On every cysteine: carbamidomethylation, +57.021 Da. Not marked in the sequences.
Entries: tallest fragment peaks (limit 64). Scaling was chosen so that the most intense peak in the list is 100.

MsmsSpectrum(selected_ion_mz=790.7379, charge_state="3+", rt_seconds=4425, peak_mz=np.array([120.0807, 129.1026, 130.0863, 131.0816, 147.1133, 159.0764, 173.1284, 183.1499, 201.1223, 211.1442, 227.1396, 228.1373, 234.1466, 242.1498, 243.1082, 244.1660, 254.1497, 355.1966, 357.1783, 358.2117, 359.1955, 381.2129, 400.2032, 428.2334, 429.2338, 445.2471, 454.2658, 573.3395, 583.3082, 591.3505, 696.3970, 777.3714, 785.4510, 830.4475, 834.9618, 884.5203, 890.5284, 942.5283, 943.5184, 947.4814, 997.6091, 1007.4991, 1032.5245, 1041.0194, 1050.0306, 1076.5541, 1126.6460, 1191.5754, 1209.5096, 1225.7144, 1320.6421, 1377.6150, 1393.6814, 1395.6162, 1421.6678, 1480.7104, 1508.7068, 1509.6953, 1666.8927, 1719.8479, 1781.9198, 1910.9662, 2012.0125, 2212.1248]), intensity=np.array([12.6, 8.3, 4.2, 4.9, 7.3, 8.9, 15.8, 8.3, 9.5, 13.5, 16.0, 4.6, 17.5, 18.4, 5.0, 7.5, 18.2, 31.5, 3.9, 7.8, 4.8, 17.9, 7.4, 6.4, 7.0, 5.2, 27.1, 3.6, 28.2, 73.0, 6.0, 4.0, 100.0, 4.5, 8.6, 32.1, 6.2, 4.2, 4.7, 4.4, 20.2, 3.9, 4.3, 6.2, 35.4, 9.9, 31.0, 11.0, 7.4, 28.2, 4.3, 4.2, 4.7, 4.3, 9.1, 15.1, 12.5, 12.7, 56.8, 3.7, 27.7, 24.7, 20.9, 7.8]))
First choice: ASISTEN(deam)FRPNFDVSIPLFSK (uncertain, 50%); else ASISTENFRPN(deam)FDVSIPLFSK (uncertain, 45%)
Organism: Homo sapiens
Marked peaks, taking the likeliest candidate: [(120.0807, "immonium F"), (129.1026, "y1-H2O"), (130.0863, "y1-NH3"), (131.0816, "a2"), (147.1133, "y1"), (159.0764, "b2"), (234.1466, "y2"), (244.1660, "a3"), (254.1497, "b3-H2O"), (358.2117, "internal PLF"), (359.1955, "b4"), (381.2129, "y3"), (445.2471, "internal PLFS"), (573.3395, "y5-H2O"), (591.3505, "y5"), (890.5284, "y8"), (947.4814, "y16-NH3++"), (1041.0194, "y18-H2O++"), (1050.0306, "y18++"), (1666.8927, "y14"), (1781.9198, "y15"), (1910.9662, "y16"), (2012.0125, "y17"), (2212.1248, "y19")]

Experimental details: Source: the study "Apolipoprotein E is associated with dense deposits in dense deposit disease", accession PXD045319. Material from Homo sapiens was analysed. Experimental condition: material: laser-microdissected glomeruli (FFPE kidney biopsy). Peptides were produced with trypsin as the protease.